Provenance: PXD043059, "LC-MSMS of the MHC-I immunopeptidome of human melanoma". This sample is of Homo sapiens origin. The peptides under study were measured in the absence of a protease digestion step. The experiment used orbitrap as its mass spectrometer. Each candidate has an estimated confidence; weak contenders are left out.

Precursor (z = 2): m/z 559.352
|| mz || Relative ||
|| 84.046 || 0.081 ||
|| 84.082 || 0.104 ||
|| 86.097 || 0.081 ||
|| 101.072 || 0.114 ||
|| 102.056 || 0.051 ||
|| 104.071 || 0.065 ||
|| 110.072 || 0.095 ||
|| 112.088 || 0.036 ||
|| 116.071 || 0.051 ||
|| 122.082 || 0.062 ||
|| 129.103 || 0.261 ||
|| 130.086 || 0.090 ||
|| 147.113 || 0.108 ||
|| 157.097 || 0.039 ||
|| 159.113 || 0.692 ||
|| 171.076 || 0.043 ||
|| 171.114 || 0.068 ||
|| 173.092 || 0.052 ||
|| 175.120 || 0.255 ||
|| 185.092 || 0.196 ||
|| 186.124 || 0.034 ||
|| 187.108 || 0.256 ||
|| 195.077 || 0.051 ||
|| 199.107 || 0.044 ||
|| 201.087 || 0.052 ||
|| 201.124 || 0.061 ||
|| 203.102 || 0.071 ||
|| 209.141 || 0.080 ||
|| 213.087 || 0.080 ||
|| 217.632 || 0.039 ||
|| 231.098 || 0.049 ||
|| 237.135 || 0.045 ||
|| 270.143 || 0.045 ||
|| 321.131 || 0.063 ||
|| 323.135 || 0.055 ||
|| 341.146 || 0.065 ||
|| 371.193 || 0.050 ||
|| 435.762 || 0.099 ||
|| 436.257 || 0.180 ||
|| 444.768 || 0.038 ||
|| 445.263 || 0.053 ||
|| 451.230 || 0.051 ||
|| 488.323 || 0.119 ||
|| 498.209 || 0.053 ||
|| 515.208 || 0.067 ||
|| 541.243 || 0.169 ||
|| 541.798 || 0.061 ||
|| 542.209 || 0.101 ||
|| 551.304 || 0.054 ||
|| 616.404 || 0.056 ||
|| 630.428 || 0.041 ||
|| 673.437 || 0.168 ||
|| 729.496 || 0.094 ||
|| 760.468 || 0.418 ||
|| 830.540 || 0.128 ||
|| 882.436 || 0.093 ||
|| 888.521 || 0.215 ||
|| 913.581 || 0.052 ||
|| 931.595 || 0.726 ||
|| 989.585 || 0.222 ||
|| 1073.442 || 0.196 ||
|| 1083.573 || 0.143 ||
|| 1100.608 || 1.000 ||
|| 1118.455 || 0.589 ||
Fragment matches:
y1 147.113
y5 630.428
y6 729.496
y7 830.540
y8 931.595
b2 187.108
y1-H2O 129.103
y1-NH3 130.086
y8-H2O 913.581
b3-H2O 270.143
b4-H2O 371.193
a2 159.113
imm. K-NH3 84.082
imm. L/I 86.097
Best candidate: SVTTVNKKLK (confidence 0.99)
Elemental formula: C49H92N14O15 | Share of listed intensity explained: 31% | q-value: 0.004 | Protein's organism: Homo sapiens | Observed mass: 1116.689 Da